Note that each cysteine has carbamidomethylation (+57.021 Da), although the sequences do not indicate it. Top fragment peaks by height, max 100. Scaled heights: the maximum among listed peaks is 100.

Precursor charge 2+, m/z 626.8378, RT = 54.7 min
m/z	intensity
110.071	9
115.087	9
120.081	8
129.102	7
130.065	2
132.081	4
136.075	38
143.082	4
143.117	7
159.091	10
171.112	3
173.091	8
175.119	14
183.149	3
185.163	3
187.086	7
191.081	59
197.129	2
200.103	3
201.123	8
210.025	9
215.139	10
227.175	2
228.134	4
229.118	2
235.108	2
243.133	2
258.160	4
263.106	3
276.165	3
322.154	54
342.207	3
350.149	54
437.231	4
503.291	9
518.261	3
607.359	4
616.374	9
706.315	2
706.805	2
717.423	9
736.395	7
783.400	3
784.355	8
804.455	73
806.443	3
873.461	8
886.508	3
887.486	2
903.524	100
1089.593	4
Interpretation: YWVSTLNLTR
Confidence: 0.99
Monoisotopic mass: 1251.6612 Da; Error: -0.1 ppm; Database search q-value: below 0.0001; Protein match: Uncharacterized protein (RAM_24790, A0A9R0UA77); Residues: 59-68; Species: Amycolatopsis mediterranei; Neutral mass: 1251.661 Da; Order not fixed by the main ion series: N7-L8
Ion assignments:
ion	m/z
y8	903.52
y7	804.46
b2	350.15
a2	322.15
immonium Y	136.08
y1	175.12
immonium W	159.09
int(TL)	215.14
y6	717.42
y4	503.29
y5	616.37
int(LN)	228.13
y9	1089.59
y2	276.17
int(TL-H2O)	197.13

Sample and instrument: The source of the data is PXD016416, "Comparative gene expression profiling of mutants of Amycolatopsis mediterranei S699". The sample originates from Amycolatopsis mediterranei S699. Conditions of this sample: material: cells. The protein sample was treated with trypsin for digestion. Which instrument? Q Exactive.